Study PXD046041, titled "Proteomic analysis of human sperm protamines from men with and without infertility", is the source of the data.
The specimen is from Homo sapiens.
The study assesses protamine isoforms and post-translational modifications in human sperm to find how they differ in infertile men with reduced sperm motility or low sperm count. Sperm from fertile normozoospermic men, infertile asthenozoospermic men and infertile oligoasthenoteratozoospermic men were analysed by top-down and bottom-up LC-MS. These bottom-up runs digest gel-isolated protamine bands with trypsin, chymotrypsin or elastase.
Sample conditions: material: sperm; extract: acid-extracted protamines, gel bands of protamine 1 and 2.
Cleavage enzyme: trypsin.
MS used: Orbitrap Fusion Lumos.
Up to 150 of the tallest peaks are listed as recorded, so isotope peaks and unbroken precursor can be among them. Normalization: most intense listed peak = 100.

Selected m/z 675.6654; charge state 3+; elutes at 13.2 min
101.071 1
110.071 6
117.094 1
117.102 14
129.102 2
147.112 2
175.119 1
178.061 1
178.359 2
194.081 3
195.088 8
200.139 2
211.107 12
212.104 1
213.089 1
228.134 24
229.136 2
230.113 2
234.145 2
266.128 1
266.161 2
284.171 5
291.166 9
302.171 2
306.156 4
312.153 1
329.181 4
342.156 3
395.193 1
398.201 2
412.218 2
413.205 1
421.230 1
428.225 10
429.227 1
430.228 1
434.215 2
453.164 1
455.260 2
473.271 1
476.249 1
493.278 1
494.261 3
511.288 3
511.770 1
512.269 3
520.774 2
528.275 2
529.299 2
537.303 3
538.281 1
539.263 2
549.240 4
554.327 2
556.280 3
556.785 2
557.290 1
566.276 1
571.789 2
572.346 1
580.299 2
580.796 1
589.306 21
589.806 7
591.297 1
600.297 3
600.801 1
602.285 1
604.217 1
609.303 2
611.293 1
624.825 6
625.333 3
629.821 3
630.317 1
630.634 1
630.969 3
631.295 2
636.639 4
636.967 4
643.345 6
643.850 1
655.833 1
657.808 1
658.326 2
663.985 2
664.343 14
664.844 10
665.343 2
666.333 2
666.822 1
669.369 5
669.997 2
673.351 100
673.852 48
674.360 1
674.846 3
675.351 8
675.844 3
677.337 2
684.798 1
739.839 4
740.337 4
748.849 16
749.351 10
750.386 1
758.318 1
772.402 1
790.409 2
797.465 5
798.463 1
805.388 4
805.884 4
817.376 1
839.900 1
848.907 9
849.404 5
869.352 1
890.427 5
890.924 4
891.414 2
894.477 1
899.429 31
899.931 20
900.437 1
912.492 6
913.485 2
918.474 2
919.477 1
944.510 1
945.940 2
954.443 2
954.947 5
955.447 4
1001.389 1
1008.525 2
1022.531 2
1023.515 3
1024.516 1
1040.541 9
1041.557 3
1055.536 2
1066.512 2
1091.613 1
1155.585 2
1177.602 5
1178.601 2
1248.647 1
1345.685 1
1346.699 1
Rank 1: VQTSLC(triox)PAHQDKLQHGSK (prob. 0.90)
Mass error: -0.1 ppm | Intensity explained: 77% | Protein match: Semenogelin-1 (SEMG1, P04279) | Species: Homo sapiens | Precursor neutral mass: 2023.974 Da | Order not shown by the fragments: V1-Q2
Fragment ions: 101.071 -> Q immonium | 110.071 -> H immonium | 129.102 -> y1-H2O+ | 147.112 -> y1+ | 195.088 -> int(HG) | 200.139 -> a2+ | 211.107 -> b2-NH3+ | 212.104 -> int(QT-H2O) | 228.134 -> b2+ | 229.136 -> b2+ isotope | 230.113 -> int(QT) | 234.145 -> y2+ | 291.166 -> y3+ | 302.171 -> int(TSL) | 306.156 -> int(PAH) | 312.153 -> b3-NH3+ | 329.181 -> b3+ | 398.201 -> b4-H2O+ | 428.225 -> y4+ | 429.227 -> y4+ isotope | 430.228 -> int(QTSL) | 434.215 -> int(PAHQ) | 453.164 -> int(TSLC(triox)) | 511.288 -> b5-H2O+ | 511.770 -> y9-H2O++ | 512.269 -> b5-NH3+ | 520.774 -> y9++ | 529.299 -> b5+ | 539.263 -> y5-NH3+ | 549.240 -> int(PAHQD) | 556.280 -> y5+ | 566.276 -> y15+++ | 580.299 -> y10-H2O++ | 580.796 -> y10-H2O++ isotope | 589.306 -> y10++ | 589.806 -> y10++ isotope | 624.825 -> y11++ | 625.333 -> y11++ isotope | 664.343 -> y12-H2O++ | 664.844 -> y12-H2O++ isotope | 665.343 -> y12-H2O++ 2nd isotope | 669.369 -> y6+ | 669.997 -> prec-NH3+++ | 673.351 -> y12++ | 673.852 -> y12++ isotope | 674.360 -> y12++ 2nd isotope | 677.337 -> int(PAHQDK) | 739.839 -> y13-H2O++ | 740.337 -> y13-NH3++ | 748.849 -> y13++ | 749.351 -> y13++ isotope | 797.465 -> y7+ | 798.463 -> y7+ isotope | 805.388 -> y14++ | 805.884 -> y14++ isotope | 839.900 -> y15-H2O++ | 848.907 -> y15++ | 849.404 -> y15++ isotope | 890.427 -> y16-H2O++ | 890.924 -> y16-H2O++ isotope | 894.477 -> y8-H2O+ | 899.429 -> y16++ | 899.931 -> y16++ isotope | 900.437 -> y16++ 2nd isotope | 912.492 -> y8+ | 954.443 -> y17-H2O++ | 954.947 -> y17-NH3++ | 955.447 -> y17-NH3++ isotope | 1022.531 -> y9-H2O+ | 1023.515 -> y9-NH3+ | 1024.516 -> y9-NH3+ isotope | 1040.541 -> y9+ | 1177.602 -> y10+ | 1178.601 -> y10+ isotope | 1248.647 -> y11+ | 1345.685 -> y12+ | 1346.699 -> y12+ isotope